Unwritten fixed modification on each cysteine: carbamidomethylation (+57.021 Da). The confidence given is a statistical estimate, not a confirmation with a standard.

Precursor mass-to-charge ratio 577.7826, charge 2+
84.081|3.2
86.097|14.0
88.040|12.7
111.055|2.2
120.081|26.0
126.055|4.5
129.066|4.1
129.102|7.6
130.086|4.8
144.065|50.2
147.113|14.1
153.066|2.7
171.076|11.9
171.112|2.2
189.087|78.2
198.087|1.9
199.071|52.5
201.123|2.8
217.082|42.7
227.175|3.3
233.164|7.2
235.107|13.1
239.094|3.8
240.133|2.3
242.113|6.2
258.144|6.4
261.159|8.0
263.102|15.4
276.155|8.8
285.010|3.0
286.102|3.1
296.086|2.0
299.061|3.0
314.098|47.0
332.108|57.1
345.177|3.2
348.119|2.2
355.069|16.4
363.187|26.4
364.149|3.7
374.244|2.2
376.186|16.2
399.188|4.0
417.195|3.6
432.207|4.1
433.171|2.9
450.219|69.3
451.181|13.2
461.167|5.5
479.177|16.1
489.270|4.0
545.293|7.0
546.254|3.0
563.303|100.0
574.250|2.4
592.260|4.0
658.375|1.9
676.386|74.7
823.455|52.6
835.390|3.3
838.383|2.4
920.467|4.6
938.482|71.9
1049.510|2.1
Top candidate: DTDFILSSEK
Estimated probability: 0.99
Modified residues: none
Calculated monoisotopic mass: 1153.5503 Da
Mass error: +0.3 ppm
Explained intensity: 87%
Cleavages seen: 8 of 9
Organism: Candidatus Nitrosocaldus
Observed mass: 1153.551 Da
Matched peaks: 563.303: y5, 189.087: a2, 676.386: y6, 938.482: y8, 450.219: y4, 332.108: b3, 823.455: y7, 199.071: b2-H2O, 314.098: b3-H2O, 217.082: b2, 363.187: y3, 120.081: immonium F, 376.186: internal DFI, 479.177: b4, 263.102: internal DF, 147.113: y1, 86.097: immonium L/I, 451.181: a4, 235.107: internal DF-CO, 88.040: a1, 276.155: y2, 261.159: internal FI, 129.102: y1-H2O, 233.164: internal FI-CO, 545.293: y5-H2O, 258.144: y2-H2O, 461.167: b4-H2O, 130.086: y1-NH3, 920.467: y8-H2O, 432.207: y4-H2O, 489.270: internal DFIL, 592.260: b5, 364.149: internal TDF, 417.195: internal LSSE, 227.175: internal IL, 84.081: immonium K-NH3, 345.177: y3-H2O, 201.123: internal LS, 574.250: b5-H2O, 374.244: internal FIL, 658.375: y6-H2O

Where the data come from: The sample was sourced from Candidatus Nitrosocaldus cavascurensis. Sample conditions: material: cell membrane fraction; medium: freshwater medium with 1 mM ammonium chloride and 1 mM pyruvate; setting: bioreactor batch culture at 68 °C, pH 7.0; extract: n-dodecyl-beta-D-maltoside solubilized membrane proteins, blue-native PAGE gel bands. Digest: trypsin. Acquisition was done on Q Exactive HF. Note that fragments of known charge are reported as if singly charged.